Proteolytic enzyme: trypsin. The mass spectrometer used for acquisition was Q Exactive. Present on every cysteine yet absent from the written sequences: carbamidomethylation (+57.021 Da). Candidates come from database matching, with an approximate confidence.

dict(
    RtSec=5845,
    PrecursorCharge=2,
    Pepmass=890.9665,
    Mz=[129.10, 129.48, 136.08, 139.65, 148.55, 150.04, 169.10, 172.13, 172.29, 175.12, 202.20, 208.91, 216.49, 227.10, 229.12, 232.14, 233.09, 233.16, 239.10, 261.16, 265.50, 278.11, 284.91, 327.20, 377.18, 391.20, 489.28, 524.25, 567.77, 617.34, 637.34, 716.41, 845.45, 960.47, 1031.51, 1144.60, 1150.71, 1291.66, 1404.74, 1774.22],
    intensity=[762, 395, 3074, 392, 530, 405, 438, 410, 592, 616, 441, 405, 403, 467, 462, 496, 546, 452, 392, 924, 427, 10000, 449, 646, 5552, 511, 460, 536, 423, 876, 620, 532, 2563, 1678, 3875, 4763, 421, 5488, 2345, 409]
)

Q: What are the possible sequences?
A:
  YNVLFIADEVQSGLGR - very high

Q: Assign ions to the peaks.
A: Y immonium = 136.08, y1 = 175.12, internal EV = 229.12, y2 = 232.14, internal LF-CO = 233.16, internal LF = 261.16, b2 = 278.11, internal NVL = 327.20, b3 = 377.18, y5 = 489.28, y6 = 617.34, b5 = 637.34, y7 = 716.41, y8 = 845.45, y9 = 960.47, y10 = 1031.51, y11 = 1144.60, y12 = 1291.66, y13 = 1404.74

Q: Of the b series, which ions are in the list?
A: b2, b3 and b5.

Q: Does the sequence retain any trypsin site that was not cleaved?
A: None present.

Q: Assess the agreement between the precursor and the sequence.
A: The expected m/z is 890.9651, making the error +1.6 ppm.

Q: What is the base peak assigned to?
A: m/z 278.11: b2, the first 2 residues (YN), charge 1+.